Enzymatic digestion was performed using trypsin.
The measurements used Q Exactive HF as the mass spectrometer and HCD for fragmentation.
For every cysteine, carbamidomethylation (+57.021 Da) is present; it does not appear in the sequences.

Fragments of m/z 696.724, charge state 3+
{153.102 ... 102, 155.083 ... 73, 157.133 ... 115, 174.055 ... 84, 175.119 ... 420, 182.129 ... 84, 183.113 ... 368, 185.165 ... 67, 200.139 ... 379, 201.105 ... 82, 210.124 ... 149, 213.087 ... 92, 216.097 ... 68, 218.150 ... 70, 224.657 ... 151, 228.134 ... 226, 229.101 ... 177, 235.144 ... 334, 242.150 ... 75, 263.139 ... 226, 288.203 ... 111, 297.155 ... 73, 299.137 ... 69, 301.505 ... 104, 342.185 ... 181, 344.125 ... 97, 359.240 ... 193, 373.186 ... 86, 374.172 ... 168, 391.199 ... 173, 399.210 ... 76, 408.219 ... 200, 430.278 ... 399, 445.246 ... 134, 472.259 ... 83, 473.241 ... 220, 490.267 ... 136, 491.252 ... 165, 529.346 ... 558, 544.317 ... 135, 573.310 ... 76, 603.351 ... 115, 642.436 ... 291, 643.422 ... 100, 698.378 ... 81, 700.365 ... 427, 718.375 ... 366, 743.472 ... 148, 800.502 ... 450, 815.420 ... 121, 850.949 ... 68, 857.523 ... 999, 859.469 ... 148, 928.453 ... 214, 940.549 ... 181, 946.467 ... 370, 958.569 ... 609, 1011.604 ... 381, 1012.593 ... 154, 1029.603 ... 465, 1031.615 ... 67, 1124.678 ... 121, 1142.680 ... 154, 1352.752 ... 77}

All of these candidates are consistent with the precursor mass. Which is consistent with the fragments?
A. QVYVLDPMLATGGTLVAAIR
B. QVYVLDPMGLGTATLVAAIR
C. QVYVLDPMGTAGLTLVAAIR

A, i.e. QVYVLDPMLATGGTLVAAIR.

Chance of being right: 99%
Identified fragments: 175.119 = y1, 288.203 = y2, 359.240 = y3, 430.278 = y4, 529.346 = y5, 642.436 = y6, 743.472 = y7, 800.502 = y8, 857.523 = y9, 958.569 = y10, 1029.603 = y11, 1142.680 = y12, 228.134 = b2, 391.199 = b3, 490.267 = b4, 603.351 = b5, 718.375 = b6, 815.420 = b7, 946.467 = b8, 940.549 = y10-H2O, 1011.604 = y11-H2O, 1012.593 = y11-NH3, 1124.678 = y12-H2O, 1352.752 = y14-H2O, 210.124 = b2-H2O, 373.186 = b3-H2O, 374.172 = b3-NH3, 472.259 = b4-H2O, 473.241 = b4-NH3, 700.365 = b6-H2O, 928.453 = b8-H2O, 200.139 = a2, 201.105 = internal PM-CO, 213.087 = internal DP, 216.097 = internal TGG, 229.101 = internal PM, 235.144 = internal VY-CO, 242.150 = internal VAA, 263.139 = internal VY, 342.185 = internal PML, 344.125 = internal DPM, 491.252 = internal YVLD